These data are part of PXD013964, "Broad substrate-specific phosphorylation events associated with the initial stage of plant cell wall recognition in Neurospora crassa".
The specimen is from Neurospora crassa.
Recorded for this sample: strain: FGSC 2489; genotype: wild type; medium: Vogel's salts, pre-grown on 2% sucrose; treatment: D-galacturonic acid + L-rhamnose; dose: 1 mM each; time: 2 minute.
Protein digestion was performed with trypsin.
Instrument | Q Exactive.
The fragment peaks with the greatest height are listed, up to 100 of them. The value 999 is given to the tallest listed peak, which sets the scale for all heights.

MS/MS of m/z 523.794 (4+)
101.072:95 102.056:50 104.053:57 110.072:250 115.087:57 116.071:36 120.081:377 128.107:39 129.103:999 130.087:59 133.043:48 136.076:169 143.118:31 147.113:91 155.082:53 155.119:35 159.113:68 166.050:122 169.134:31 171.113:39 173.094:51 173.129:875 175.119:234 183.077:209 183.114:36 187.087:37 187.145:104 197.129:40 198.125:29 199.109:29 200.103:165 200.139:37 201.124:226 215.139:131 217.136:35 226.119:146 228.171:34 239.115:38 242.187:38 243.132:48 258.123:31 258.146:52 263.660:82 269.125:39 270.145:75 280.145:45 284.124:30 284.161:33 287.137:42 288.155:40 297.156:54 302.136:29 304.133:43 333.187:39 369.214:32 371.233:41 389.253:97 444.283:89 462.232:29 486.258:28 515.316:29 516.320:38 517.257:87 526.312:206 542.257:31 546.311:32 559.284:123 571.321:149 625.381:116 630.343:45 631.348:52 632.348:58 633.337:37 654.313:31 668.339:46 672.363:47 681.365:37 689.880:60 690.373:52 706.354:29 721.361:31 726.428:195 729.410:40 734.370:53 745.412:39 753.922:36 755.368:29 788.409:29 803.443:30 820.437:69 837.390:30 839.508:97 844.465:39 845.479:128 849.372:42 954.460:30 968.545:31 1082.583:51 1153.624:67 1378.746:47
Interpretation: AQSLSVKPQANELTVHTLR, 99%
Chemical formula: C90H154N28O29; Calculated mass: 2091.1437 Da; Bond coverage: 14 of 18; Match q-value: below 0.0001; From protein: Uncharacterized protein (NCU07409, Q7S0U6); Position in protein: 260-278; Species: Neurospora crassa; Measured neutral mass: 2091.147 Da; Order taken from the database: A1-Q2, L4-S5, P8-Q9, T17-L18
Annotation: 175.119 = y1, 389.253 = y3, 526.312 = y4, 263.660 = y4^2+, 625.381 = y5, 726.428 = y6, 839.508 = y7, 968.545 = y8, 1082.583 = y9, 1153.624 = y10, 1378.746 = y12, 689.880 = y12^2+, 753.922 = y13^2+, 803.443 = y14^2+, 200.103 = b2, 287.137 = b3, 371.233 = y3-H2O, 632.348 = y11-H2O^2+, 681.365 = y12-NH3^2+, 745.412 = y13-NH3^2+, 183.077 = b2-NH3, 269.125 = b3-H2O, 270.145 = internal-SLS-H2O, 288.155 = internal-SLS, 297.156 = internal-PQA, 101.072 = immonium Q, 102.056 = immonium E, 110.072 = immonium H